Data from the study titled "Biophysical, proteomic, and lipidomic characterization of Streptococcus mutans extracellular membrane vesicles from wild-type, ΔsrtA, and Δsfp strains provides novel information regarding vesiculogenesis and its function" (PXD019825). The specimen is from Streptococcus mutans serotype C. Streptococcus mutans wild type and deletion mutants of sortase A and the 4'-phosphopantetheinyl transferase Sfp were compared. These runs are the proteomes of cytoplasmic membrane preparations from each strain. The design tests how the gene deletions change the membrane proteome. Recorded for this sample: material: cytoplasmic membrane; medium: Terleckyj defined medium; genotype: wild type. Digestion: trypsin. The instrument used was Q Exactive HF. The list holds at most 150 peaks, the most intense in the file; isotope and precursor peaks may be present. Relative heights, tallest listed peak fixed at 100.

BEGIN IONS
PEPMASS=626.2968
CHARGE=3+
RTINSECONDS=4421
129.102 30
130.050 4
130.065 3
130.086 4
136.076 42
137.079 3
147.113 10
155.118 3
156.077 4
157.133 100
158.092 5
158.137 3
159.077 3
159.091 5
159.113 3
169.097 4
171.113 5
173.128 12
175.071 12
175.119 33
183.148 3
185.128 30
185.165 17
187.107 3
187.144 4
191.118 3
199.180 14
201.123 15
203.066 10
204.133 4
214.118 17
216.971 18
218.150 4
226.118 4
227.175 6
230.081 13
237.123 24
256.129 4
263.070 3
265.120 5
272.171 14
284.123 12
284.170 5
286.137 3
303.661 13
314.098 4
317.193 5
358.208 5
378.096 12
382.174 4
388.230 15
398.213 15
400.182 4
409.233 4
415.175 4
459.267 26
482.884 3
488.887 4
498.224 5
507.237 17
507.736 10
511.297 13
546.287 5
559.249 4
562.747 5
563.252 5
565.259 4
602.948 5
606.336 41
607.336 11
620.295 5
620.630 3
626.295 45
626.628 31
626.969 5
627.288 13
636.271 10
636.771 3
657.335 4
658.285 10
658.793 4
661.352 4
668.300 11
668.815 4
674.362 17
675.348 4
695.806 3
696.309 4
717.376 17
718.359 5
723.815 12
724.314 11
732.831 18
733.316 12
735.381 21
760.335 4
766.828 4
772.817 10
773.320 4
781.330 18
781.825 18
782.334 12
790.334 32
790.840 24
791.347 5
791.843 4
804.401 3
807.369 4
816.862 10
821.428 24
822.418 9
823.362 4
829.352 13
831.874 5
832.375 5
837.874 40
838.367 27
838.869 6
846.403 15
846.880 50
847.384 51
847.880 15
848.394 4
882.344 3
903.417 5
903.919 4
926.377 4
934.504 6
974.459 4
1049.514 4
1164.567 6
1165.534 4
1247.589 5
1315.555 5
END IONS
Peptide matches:
* AIIDEAFSKEEFAAAAR + a calcium ion in place of two protons (+37.947 Da) (site open) (confidence 0.90)
Protein's organism: Streptococcus mutans
Identified fragments: 175.12 = y1 | 317.19 = y3 | 388.23 = y4 | 459.27 = y5 | 606.34 = y6 | 735.38 = y7 | 559.25 = y10^2 | 668.30 = y12^2 | 732.83 = y13^2 | 790.33 = y14^2 | 846.88 = y15^2 | 903.42 = y16^2 | 185.13 = b2 | 636.27 = b11^2 | 158.09 = y1-NH3 | 718.36 = y7-NH3 | 723.82 = y13-H2O^2 | 781.33 = y14-H2O^2 | 781.83 = y14-NH3^2 | 837.87 = y15-H2O^2 | 562.75 = b10-H2O^2 | 807.37 = b15-H2O^2 | 157.13 = a2 | 620.30 = p-H2O^3 | 626.30 = p^3 | 199.18 = internal II-CO | 214.12 = internal AAA | 227.18 = internal II | 158.14 = a2 isotope | 563.25 = b10-H2O^2 isotope | 607.34 = y6 isotope | 620.63 = p-H2O^3 isotope | 626.63 = p^3 isotope | 636.77 = b11^2 isotope | 724.31 = y13-H2O^2 isotope | 790.84 = y14^2 isotope | 791.35 = y14^2 2nd isotope | 791.84 = y14^2 3rd isotope | 847.38 = y15^2 isotope | 847.88 = y15^2 2nd isotope | 903.92 = y16^2 isotope